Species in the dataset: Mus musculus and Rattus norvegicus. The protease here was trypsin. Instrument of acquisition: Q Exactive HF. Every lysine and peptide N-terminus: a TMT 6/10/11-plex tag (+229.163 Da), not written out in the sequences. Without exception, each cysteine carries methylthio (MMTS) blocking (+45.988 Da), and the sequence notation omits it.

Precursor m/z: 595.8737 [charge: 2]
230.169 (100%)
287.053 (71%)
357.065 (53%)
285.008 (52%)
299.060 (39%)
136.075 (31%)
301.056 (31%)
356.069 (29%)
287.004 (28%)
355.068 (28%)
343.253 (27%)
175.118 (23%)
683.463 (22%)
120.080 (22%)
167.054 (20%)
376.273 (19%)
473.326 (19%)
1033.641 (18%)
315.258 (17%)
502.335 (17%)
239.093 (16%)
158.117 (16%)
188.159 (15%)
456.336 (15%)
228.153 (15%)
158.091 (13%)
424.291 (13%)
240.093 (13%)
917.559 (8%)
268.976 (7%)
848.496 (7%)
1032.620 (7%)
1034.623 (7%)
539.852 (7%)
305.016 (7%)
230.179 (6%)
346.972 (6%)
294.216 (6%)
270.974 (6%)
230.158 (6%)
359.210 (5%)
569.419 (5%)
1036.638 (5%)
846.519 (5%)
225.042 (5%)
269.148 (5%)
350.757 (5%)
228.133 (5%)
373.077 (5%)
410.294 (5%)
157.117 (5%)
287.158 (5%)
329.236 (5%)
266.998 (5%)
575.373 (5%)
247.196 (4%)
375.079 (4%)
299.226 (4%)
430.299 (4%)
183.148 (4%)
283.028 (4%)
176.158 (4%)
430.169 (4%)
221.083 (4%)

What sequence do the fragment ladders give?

From precursor m/z 595.8737 and charge 2+, the neutral mass comes to 1189.733 Da.

b series, read from the N-terminus, beginning at a proton (1.007):
b1 343.253: +342.246 = L/I with the terminal +229.16
b2 456.336: +113.083 = L/I
b3 569.419: +113.083 = L/I
b4 683.463: +114.044 = N
b5 846.519: +163.056 = Y
b6 917.559: +71.040 = A
From the final b ion to the whole peptide (MH+ minus water): 255.17 = a gap that fits R + V (order open)

These singly charged ions give only part of the sequence: LLLNYA{255.17}. Mass does not tell L from I, so L stands for either.

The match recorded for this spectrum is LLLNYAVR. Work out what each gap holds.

The gap of 255.17 is VR, calculated 255.170.
Total: 1189.739 Da calculated, 1189.733 Da from the precursor.

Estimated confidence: almost certain, 99%
Ions assigned:
m/z 230.169: tag ion
m/z 136.075: imm. Y
m/z 343.253: b1
m/z 175.118: y1
m/z 683.463: b4
m/z 315.258: a1
m/z 456.336: b2
m/z 158.091: y1-17
m/z 917.559: b6
m/z 848.496: y7
m/z 569.419: b3
m/z 846.519: b5